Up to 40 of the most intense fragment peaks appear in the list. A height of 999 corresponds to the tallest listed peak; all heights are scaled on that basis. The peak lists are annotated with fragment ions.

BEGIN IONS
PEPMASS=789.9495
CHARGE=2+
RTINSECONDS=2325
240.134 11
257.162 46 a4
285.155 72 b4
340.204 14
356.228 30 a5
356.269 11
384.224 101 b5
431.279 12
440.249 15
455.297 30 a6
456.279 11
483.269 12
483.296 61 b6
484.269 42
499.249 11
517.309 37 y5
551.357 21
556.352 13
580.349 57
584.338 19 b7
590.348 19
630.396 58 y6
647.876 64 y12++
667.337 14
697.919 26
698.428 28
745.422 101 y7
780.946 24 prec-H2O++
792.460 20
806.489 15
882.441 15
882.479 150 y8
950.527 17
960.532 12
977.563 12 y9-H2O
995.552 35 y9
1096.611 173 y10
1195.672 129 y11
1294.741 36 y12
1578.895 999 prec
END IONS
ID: GGAVVVTLHDLSLAAR
Confidence: 99%
Modifications: none; Theoretical neutral mass: 1577.8889 Da; Share of listed intensity explained: 85%; Backbone bonds with an ion: 8 of 15; From protein: FepC-type transporter protein (CCNA_01251, A0A0H3C7H8); Organism: Caulobacter vibrioides; Neutral mass: 1577.884 Da; Residues whose order the peaks leave open: G1-V4, S12-R16

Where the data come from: The analysed material came from Caulobacter vibrioides NA1000. Proteins were subjected to digestion with trypsin. Spectra were acquired on timsTOF Pro.